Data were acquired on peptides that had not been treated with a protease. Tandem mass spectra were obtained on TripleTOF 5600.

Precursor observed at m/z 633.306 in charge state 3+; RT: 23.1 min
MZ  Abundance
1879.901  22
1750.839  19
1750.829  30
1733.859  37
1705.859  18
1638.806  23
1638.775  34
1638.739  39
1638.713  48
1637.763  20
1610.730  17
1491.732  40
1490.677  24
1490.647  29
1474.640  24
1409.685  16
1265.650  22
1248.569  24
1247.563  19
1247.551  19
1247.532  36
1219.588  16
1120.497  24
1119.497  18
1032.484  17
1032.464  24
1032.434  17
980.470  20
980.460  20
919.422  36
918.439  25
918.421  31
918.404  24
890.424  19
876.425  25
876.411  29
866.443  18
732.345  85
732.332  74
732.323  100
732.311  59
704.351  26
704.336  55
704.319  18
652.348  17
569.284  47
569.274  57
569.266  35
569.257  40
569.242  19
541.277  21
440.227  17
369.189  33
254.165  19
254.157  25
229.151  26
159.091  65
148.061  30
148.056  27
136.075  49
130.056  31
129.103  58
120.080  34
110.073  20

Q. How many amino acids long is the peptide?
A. Residue count: 15.

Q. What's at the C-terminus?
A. Glutamate (E).

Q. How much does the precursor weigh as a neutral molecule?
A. It comes to 1896.896 Da, via (m/z − 1.00728) × 3.

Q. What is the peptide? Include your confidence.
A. RPDAEYWNSQKDFLE (0.90)

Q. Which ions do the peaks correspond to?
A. F immonium (120.08), Y immonium (136.08), y(1) (148.06), W immonium (159.09), b(2) (254.17), b(3) (369.19), b(4) (440.23), a(5) (541.28), b(5) (569.27), a(6) (704.34), b(6) (732.33), y(7) (866.44), a(7) (890.42), b(7) (918.40), y(8) (980.47), b(8) (1032.46), b(9) (1119.50), b(9) iso1 (1120.50), b(10) (1247.55), b(10) iso1 (1248.57), b(12) (1490.68), b(13) (1637.76), b(13) iso1 (1638.78), b(14) (1750.83)

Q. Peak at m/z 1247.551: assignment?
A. At m/z 1247.551: b(10), corresponding to the first 10 residues (RPDAEYWNSQ), charge 1+.

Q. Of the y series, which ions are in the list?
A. y1, y7 and y8.

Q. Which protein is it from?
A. HLA class II histocompatibility antigen, DR beta 5 chain (HLA-DRB5, Q30154), residues 84 to 98.

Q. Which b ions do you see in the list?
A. b2, b3, b4, b5, b6, b7, b8, b9, b10, b12, b13 and b14.